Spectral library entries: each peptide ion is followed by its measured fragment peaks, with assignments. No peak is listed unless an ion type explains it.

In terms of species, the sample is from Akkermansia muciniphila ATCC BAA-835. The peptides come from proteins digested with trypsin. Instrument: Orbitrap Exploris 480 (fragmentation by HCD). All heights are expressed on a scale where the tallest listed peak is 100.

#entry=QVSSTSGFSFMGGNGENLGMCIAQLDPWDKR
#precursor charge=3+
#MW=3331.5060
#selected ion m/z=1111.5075
mz  I  label
101.071  7  a1
120.081  14  F immonium
175.119  19  y1
200.139  62  a2
228.135  28  b2
297.157  8  b3-18
298.139  11  b3-17
303.214  43  y2
315.167  10  b3
485.235  7  b5-18
486.223  7  b5-17
701.373  100  y5
766.872  6  y13^2+
767.374  7  y13^2+ M+1
776.364  7  b8-18
816.400  22  y6
929.482  14  y7
973.472  7  y17^2+
1057.548  15  y8
1087.528  20  y20^2+
1105.850  31  precursor-17^3+
1128.584  19  y9
1153.038  10  y21^2+
1226.556  10  y22^2+
1227.062  21  y22^2+ M+1
1270.093  11  y23^2+
1532.751  12  y13
1533.742  13  y13 M+1
END
Posterior probability: 99%

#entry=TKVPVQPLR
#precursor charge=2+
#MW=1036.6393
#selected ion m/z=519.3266
mz  I  label
101.070  1  Q immonium
169.134  1  int(VP-28)
175.119  3  y1
197.128  1  int(VP)
212.139  3  b2-18
226.118  2  int(QP)
230.150  23  b2
311.208  7  b3-18
325.185  2  int(PVQ)
329.218  24  b3
355.222  7  y6^2+
368.230  2  y3-17
385.256  3  y3
404.755  3  y7^2+
513.314  3  y4
612.386  2  y5
692.412  2  y6-17
709.435  100  y6
808.503  26  y7
END
Posterior probability: 99%

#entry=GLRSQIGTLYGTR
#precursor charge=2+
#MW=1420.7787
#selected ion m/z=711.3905
mz  I  label
136.076  22  Y immonium
143.118  41  a2
158.093  24  y1-17
171.113  23  b2
175.119  77  y1
310.188  25  b3-17
316.159  29  y3-17
327.212  39  b3
407.226  16  b8^2+
479.224  35  y4-17
496.254  23  y4
525.283  100  b5-17
617.830  22  y11-17^2+
618.331  29  y11-17^2+ M+1
655.385  23  b6
702.391  47  precursor-18^2+
702.892  71  precursor-17^2+
767.403  87  y7
813.452  23  b8
880.488  47  y8
898.545  21  a9
926.538  53  b9
1008.559  29  y9
1061.608  19  a10
1089.606  34  b10
1095.577  80  y10
1146.627  16  b11
1234.648  18  y11-17
1247.672  20  b12
END
Posterior probability: 90%

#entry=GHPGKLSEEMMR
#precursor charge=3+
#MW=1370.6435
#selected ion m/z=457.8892
mz  I  label
104.052  2  M immonium
110.071  9  H immonium
127.086  3  int(PG-28)
155.081  6  int(PG)
167.093  58  a2
175.119  9  y1
186.123  19  int(GK)
195.087  100  b2
217.081  1  int(SE)
242.186  2  int(KL)
283.176  22  int(PGK)
289.134  2  y2-17
299.207  2  int(GKL)
306.159  4  y2
346.127  1  int(SEE)
396.260  20  int(PGKL)
420.175  2  y3-17
437.199  13  y3
483.294  4  int(PGKLS)
512.252  15  y8^2+
540.762  17  y9^2+
548.236  2  y4-18
566.241  18  y4
580.283  6  y10-18^2+
589.288  65  y10^2+
612.337  2  int(PGKLSE)
695.284  17  y5
764.306  5  y6-18
782.316  75  y6
877.384  3  y7-18
895.401  53  y7
1023.491  6  y8
1080.516  21  y9
END
Posterior probability: 99%